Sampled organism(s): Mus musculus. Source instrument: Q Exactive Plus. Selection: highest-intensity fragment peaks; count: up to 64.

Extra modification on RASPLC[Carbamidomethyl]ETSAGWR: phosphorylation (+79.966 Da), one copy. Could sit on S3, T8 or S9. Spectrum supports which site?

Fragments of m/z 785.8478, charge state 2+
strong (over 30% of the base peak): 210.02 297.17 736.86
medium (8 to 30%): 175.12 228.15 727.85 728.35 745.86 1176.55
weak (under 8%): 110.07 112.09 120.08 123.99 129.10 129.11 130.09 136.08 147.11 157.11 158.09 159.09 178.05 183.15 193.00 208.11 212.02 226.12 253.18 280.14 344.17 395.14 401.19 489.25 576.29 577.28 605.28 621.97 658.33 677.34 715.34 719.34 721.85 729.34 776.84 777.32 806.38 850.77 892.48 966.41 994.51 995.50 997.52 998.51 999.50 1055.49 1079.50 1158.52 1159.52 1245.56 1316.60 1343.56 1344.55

The modification is assigned to S3: RAS[Phospho]PLC[Carbamidomethyl]ETSAGWR. With the modification on S3 there is a fit to y6 at 677.34, y8 at 966.41 and y10 at 1176.55; with it on T8 there is not. Evidence: y6 at 677.34, y8 at 966.41 and y10 at 1176.55. Fits S3. Does not fit S9.

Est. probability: 99%
Annotation: {"112.09": "Imm-R-NH3", "129.11": "a1", "157.11": "y1-H2O", "158.09": "y1-NH3", "159.09": "Imm-W", "175.12": "y1", "228.15": "b2", "297.17": "b3-H3PO4", "344.17": "y2-NH3", "395.14": "b3", "401.19": "y3-NH3", "489.25": "y4", "576.29": "y5", "577.28": "a5", "605.28": "b5", "677.34": "y6", "736.86": "parent-H3PO4++", "776.84": "parent-H2O++", "777.32": "parent-NH3++", "806.38": "y7", "966.41": "y8", "1055.49": "b10-H3PO4", "1079.50": "y9", "1159.52": "y10-NH3", "1176.55": "y10", "1245.56": "y11-H3PO4", "1316.60": "y12-H3PO4"}